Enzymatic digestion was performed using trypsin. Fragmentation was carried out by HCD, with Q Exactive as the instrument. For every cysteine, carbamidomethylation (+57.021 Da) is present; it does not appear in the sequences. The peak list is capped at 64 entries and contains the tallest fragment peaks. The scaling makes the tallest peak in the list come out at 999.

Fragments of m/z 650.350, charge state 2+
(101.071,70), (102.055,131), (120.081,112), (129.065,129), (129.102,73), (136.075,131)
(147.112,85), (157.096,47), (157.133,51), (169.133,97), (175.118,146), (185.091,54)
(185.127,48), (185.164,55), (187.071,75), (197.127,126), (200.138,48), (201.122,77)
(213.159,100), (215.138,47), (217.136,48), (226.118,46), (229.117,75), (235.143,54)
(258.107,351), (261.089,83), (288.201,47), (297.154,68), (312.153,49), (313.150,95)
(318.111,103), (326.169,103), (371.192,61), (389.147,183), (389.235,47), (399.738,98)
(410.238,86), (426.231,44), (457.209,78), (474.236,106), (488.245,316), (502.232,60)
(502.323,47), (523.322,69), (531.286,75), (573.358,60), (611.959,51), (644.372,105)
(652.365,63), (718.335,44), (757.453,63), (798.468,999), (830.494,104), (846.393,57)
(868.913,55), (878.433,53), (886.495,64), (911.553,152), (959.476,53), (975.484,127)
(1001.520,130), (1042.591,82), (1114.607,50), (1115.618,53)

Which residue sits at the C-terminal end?
K, that is, lysine.

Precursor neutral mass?
Computed: 1298.685 Da. Method: (m/z − 1.00728) × 2.

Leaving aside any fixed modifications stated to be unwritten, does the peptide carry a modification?
No, nothing to report.

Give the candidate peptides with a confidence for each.
AGEMLPQALLEK [0.99]

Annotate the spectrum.
y7 (798.47); b3 (258.11); b4 (389.15); y8 (911.55); Imm-E (102.06); b2 (129.07); a5 (474.24); internal GEM (318.11); y7^2 (399.74); internal LPQA (410.24); y1 (147.11); y9 (1042.59); y1-H2O (129.10); a2 (101.07); internal PQALL (523.32); internal PQA (297.15); internal PQALLE (652.37); b5 (502.23); y5 (573.36); y3 (389.24); y4 (502.32)

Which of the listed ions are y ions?
y1, y3, y4, y5, y7, y8 and y9.

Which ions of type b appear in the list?
b2, b3, b4 and b5.